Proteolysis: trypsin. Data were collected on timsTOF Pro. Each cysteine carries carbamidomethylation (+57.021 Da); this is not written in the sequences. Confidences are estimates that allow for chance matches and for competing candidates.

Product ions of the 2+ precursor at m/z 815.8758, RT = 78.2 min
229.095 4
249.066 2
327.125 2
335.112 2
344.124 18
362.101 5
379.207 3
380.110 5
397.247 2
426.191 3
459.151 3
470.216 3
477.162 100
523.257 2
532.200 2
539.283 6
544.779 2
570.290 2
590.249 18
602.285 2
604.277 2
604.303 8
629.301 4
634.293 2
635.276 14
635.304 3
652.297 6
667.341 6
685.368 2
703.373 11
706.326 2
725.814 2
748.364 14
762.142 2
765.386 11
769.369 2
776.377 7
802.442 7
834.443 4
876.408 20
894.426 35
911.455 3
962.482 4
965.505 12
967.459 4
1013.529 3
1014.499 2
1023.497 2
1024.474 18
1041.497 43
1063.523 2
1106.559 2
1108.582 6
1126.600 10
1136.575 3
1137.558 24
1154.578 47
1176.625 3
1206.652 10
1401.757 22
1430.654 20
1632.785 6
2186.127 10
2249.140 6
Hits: {"QHLGTDLEFLPMDD": 0.99}
PTMs: none
Formula: C71H107N17O25S
Theoretical neutral mass: 1629.7345 Da
Cleavages seen: 7 of 13
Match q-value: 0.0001
Order not shown by the fragments: Q1-L3, G4-D6, M12-D14
Fragment ions:
- 344.124: internal-PMD
- 362.101: y3-H2O
- 379.207: b3
- 380.110: y3
- 459.151: y4-H2O
- 477.162: y4
- 590.249: y5
- 634.293: b6-H2O
- 635.276: b6-NH3
- 652.297: b6
- 748.364: b7-NH3
- 765.386: b7
- 876.408: b8-H2O
- 894.426: b8
- 1024.474: b9-NH3
- 1041.497: b9
- 1136.575: b10-H2O
- 1137.558: b10-NH3
- 1154.578: b10